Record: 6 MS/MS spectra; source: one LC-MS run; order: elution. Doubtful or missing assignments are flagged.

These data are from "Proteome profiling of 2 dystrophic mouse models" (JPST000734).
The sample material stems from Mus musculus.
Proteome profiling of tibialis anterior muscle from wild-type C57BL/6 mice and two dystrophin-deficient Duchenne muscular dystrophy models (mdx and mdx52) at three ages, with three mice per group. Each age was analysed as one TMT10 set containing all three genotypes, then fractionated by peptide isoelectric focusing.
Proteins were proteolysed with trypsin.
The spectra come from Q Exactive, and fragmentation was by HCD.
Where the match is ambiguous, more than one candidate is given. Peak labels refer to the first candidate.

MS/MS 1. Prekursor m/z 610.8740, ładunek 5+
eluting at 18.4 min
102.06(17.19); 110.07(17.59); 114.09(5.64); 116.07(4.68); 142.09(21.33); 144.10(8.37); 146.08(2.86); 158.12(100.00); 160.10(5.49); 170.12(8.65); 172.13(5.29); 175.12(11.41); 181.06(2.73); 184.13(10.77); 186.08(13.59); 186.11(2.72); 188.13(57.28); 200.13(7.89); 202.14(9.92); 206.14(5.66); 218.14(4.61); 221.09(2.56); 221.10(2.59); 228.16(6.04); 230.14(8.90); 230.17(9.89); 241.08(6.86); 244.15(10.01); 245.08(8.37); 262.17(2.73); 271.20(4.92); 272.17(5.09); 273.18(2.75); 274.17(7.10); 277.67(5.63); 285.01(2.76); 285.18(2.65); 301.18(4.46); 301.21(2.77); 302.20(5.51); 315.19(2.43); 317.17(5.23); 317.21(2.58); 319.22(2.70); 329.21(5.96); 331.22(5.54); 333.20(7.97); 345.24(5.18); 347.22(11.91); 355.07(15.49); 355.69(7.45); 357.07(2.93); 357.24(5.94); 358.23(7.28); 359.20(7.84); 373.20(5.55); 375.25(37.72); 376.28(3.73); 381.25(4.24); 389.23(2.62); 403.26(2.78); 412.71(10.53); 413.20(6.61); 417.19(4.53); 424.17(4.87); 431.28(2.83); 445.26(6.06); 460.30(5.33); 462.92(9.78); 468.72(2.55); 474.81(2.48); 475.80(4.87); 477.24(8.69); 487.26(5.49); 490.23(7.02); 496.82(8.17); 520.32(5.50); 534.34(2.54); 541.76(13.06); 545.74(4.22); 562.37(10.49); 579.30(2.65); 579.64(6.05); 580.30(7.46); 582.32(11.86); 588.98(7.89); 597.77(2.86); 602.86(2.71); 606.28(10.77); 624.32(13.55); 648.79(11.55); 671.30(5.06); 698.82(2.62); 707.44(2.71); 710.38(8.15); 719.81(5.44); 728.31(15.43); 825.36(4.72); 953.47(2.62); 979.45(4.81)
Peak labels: y1 = 175.12; y2 = 272.17; y3 = 359.20; y4 = 487.26; y5 = 624.32; y7 = 979.45; y7²⁺ = 490.23; y10²⁺ = 648.79; b1 = 358.23; b2 = 445.26; b3 = 582.32; b4 = 710.38; b4²⁺ = 355.69; b5²⁺ = 412.71; b6 = 953.47; b6²⁺ = 477.24; b7²⁺ = 541.76; b8²⁺ = 606.28; b10²⁺ = 728.31; y6-NH3 = 825.36; y8-H2O²⁺ = 545.74; b6-NH3²⁺ = 468.72; b8-NH3²⁺ = 597.77; b10-NH3²⁺ = 719.81; imm. E = 102.06; imm. H = 110.07; whole tag = 230.17
Sequence: (tmt)-QSHQNEEEEDEAVSTEHW(diox)HQSPR - 90%
Calculated mass: 3049.3237 Da
Error: +3.2 ppm
Matched intensity: 28%
Bonds covered: 16 of 22
Measured neutral mass: 3049.334 Da
Order not fixed by the main ion series: E9-D10, E11-V13, S14-E16, H17-W18

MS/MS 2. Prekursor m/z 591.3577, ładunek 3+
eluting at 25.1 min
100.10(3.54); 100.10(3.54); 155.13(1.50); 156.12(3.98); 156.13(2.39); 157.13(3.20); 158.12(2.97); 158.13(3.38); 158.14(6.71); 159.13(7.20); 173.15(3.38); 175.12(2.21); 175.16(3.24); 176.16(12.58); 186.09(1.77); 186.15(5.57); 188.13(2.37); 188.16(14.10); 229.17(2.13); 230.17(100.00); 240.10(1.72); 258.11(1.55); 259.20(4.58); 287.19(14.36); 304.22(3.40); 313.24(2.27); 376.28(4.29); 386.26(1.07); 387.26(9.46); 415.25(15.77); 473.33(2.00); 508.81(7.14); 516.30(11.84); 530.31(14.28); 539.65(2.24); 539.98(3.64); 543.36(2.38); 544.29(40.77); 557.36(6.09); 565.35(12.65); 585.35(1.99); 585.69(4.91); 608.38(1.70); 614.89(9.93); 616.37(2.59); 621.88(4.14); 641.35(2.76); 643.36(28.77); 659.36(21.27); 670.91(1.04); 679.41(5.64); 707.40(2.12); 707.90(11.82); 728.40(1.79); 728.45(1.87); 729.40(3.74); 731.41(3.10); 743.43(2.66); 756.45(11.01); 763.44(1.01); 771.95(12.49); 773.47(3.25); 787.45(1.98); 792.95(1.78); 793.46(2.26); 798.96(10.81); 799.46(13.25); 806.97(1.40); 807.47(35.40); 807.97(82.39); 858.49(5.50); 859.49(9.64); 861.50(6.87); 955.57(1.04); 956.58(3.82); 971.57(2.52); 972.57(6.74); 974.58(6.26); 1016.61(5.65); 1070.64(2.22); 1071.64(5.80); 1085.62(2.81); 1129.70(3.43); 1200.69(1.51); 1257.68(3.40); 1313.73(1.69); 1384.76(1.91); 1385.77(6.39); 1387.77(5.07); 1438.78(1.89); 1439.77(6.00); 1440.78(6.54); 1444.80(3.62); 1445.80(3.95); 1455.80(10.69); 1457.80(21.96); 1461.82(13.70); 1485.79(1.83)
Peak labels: y1 = 376.28; y3 = 530.31; y4 = 659.36; y5 = 1016.61; y5²⁺ = 508.81; y6 = 1129.70; y6²⁺ = 565.35; y7²⁺ = 614.89; y8²⁺ = 679.41; y9²⁺ = 743.43; b1 = 287.19; b2 = 415.25; b3 = 544.29; b4 = 643.36; b5 = 756.45; b6²⁺ = 557.36; b7²⁺ = 621.88; y4-H2O = 641.35; a1 = 259.20; a2 = 387.26; a3 = 516.30; a5 = 728.45; prec-H2O³⁺ = 585.35; prec-NH3³⁺ = 585.69; whole tag = 230.17
Sequence: (tmt)-GQEVIK(tmt)ED(-h2o)GK(tmt) - 90%
Calculated mass: 1771.0448 Da
Error: +3.6 ppm
Matched intensity: 44%
Bonds covered: 8 of 9
Measured neutral mass: 1771.051 Da
Order not fixed by the main ion series: D8-G9

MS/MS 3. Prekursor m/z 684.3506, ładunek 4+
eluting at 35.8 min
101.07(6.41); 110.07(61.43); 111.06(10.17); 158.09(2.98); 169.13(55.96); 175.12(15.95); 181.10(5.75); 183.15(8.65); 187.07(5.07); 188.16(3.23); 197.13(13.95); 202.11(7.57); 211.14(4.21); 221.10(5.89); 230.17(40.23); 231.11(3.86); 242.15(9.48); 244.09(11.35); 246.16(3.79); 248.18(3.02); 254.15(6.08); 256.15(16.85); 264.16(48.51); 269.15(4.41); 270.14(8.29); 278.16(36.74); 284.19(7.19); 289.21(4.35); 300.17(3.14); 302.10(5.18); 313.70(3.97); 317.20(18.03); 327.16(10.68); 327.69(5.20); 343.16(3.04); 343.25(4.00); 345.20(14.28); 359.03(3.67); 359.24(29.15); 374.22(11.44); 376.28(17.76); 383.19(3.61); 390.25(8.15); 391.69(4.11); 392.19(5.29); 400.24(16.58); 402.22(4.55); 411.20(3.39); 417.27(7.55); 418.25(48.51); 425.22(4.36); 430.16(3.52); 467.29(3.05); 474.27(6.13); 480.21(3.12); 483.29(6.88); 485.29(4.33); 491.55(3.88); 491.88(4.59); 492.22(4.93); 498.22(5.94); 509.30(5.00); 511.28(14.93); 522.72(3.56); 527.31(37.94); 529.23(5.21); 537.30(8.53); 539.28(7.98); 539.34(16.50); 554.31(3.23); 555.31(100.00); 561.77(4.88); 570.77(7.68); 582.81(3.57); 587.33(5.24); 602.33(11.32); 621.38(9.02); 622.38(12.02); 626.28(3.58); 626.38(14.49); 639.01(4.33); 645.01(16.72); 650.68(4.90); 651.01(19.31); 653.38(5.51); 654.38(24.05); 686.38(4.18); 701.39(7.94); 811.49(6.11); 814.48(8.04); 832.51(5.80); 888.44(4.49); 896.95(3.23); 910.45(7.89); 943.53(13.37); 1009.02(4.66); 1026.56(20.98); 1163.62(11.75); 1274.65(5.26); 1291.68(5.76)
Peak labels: y1 = 175.12; y2 = 246.16; y3 = 359.24; y4 = 474.27; y5 = 602.33; y6 = 701.39; y7 = 814.48; y8 = 943.53; b1 = 317.20; b2 = 418.25; b3 = 555.31; b3²⁺ = 278.16; b4 = 654.38; b4²⁺ = 327.69; y1-NH3 = 158.09; y9-CH4SO = 1026.56; y10-CH4SO = 1163.62; y11-CH4SO = 1291.68; b2-H2O = 400.24; b3-H2O = 537.30; b3-H2O²⁺ = 269.15; a1 = 289.21; a2 = 390.25; a3 = 527.31; a4 = 626.38; internal VP-CO = 169.13; internal GE = 187.07; internal VP = 197.13; internal DQ = 244.09; internal PVG = 254.15; internal GED = 302.10; internal DQV = 343.16; internal PVGE = 383.19; internal GEDQ = 430.16; internal PVGED = 498.22; internal PVGEDQ = 626.28; imm. Q = 101.07; imm. H = 110.07; whole tag = 230.17
Sequence: (tmt)-STHVPVGEDQVQHM(ox)ELVQDLAR picked at isotope +1 - 45%; (tmt)-STHVPVGEDQVQ(deam)HM(ox)ELVQDLAR - 30%; (tmt)-STHVPVGEDQ(deam)VQHM(ox)ELVQDLAR - 20%
Either deamidation, or the instrument picked a heavier isotope.
Measured neutral mass: 2733.373 Da (M+1 peak)

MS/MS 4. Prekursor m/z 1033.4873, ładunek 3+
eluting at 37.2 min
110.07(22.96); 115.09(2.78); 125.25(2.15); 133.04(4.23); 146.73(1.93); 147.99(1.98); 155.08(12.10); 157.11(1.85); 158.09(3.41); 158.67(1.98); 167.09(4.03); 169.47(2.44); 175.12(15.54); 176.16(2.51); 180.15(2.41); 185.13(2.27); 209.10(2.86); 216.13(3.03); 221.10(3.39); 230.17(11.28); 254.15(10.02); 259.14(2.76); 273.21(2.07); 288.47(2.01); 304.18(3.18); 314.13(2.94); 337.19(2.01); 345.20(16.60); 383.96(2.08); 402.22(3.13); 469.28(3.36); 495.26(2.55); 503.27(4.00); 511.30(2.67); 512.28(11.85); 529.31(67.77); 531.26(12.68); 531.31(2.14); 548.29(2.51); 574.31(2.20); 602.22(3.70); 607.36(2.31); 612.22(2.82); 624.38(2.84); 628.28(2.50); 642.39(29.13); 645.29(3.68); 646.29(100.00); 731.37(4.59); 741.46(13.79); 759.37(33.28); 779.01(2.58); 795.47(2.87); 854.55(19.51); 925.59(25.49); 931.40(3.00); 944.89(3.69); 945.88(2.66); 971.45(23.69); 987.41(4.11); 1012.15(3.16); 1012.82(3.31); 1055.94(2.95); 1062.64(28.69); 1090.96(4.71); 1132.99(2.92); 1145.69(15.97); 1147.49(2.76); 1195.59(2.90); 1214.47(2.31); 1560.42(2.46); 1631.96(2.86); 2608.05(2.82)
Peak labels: y1 = 175.12; y5 = 529.31; y6 = 642.39; y7 = 741.46; y8 = 854.55; y9 = 925.59; y10 = 1062.64; b1 = 345.20; b2 = 402.22; b3 = 531.26; b4 = 646.29; b5 = 759.37; b7 = 971.45; b15²⁺ = 944.89; y1-H2O = 157.11; y1-NH3 = 158.09; y2-NH3 = 259.14; y5-H2O = 511.30; y5-NH3 = 512.28; y6-H2O = 624.38; y11-CH4SO = 1145.69; b4-H2O = 628.28; a3 = 503.27; a5 = 731.37; internal PG = 155.08; internal AL = 185.13; internal HA = 209.10; internal PGV = 254.15; internal PDT = 314.13; internal PDTC(cam)Q = 602.22; imm. H = 110.07; imm. C(cam) = 133.04; whole tag = 230.17
Sequence: (tmt)-DGEDLPDTC(cam)QSSC(cam)GHM(ox)HALVLPGVTR picked at isotope +1 - 98%
Calculated mass: 3096.4266 Da
Matched intensity: 82%
Bonds covered: 14 of 25
Measured neutral mass: 3097.440 Da (M+1 peak)
Order not fixed by the main ion series: P6-D7, T8-H15, P22-T25

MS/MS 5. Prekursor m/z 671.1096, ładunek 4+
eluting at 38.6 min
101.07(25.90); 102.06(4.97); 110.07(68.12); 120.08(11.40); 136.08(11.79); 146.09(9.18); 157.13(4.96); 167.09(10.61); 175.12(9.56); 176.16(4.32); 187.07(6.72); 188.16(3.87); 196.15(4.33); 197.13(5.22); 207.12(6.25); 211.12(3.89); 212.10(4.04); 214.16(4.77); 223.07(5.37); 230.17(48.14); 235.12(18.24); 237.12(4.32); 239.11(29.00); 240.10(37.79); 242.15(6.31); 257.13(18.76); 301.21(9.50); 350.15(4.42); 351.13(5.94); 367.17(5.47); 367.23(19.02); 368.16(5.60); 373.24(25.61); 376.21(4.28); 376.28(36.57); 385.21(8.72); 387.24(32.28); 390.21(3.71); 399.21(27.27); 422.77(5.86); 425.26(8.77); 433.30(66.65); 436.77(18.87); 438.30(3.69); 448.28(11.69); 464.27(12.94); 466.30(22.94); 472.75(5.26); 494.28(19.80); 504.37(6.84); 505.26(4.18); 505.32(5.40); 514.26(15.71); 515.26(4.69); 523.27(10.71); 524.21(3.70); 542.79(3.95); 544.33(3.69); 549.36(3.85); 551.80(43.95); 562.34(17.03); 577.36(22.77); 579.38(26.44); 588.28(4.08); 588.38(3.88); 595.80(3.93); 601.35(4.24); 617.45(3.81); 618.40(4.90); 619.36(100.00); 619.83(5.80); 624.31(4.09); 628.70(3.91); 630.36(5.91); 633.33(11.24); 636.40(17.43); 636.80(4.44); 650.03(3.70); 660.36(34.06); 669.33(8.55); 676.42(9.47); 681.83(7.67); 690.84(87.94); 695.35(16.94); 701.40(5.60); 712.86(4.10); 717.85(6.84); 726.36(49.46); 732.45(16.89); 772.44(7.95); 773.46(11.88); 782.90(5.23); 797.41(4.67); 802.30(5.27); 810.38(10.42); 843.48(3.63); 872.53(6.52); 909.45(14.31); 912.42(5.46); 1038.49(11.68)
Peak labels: y1 = 376.28; y2 = 433.30; y3 = 562.34; y4 = 619.36; y5 = 732.45; b1 = 367.23; b2 = 466.30; b3 = 579.38; b4 = 636.40; b5 = 773.46; b5²⁺ = 387.24; b6 = 872.53; b6²⁺ = 436.77; b7²⁺ = 494.28; b8²⁺ = 551.80; b9²⁺ = 633.33; b10²⁺ = 690.84; b11²⁺ = 726.36; b12²⁺ = 782.90; y3-H2O = 544.33; y4-H2O = 601.35; y6-NH3 = 843.48; b8-H2O²⁺ = 542.79; b10-H2O²⁺ = 681.83; a2 = 438.30; internal DA = 187.07; internal LQ-CO = 214.16; internal LQ = 242.15; internal QQ = 257.13; imm. Q = 101.07; imm. E = 102.06; imm. H = 110.07; imm. Y = 136.08; whole tag = 230.17
Sequence: (tmt)-HVIGHVDDYDALQQQIGEGK(tmt) picked at isotope +1 - 98%
Calculated mass: 2679.4022 Da
Matched intensity: 59%
Bonds covered: 17 of 19
Measured neutral mass: 2680.409 Da (M+1 peak)
Order not fixed by the main ion series: none

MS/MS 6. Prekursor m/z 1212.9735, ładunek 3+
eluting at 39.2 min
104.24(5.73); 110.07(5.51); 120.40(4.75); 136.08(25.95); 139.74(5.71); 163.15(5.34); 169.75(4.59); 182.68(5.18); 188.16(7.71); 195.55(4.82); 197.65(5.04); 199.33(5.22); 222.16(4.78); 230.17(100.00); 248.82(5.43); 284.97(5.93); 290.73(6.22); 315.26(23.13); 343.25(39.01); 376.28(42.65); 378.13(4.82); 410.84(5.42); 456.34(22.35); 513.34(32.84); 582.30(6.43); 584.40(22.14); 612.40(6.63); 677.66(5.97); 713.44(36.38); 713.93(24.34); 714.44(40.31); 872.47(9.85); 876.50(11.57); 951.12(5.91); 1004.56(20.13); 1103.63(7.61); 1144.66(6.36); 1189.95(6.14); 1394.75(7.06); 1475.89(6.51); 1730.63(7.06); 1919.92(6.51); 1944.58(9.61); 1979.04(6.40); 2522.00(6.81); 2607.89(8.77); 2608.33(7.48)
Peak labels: y1 = 376.28; y2 = 513.34; y3 = 612.40; y9²⁺ = 713.93; y12²⁺ = 872.47; b1 = 343.25; b2 = 456.34; b3 = 584.40; b4 = 713.44; b5 = 876.50; b6 = 1004.56; b7 = 1103.63; b9 = 1394.75; a1 = 315.26; imm. H = 110.07; imm. Y = 136.08; whole tag = 230.17; y9²⁺ 13C = 714.44
Sequence: (tmt)-ILQEYQVQYTPQGDSDDGK(tmt)GNQTVHK(tmt) picked at isotope +1 - 98%
Calculated mass: 3634.8836 Da
Matched intensity: 73%
Bonds covered: 13 of 25
Measured neutral mass: 3635.899 Da (M+1 peak)
Order not fixed by the main ion series: Q8-Y9, T10-D14, S15-D17, G18-T23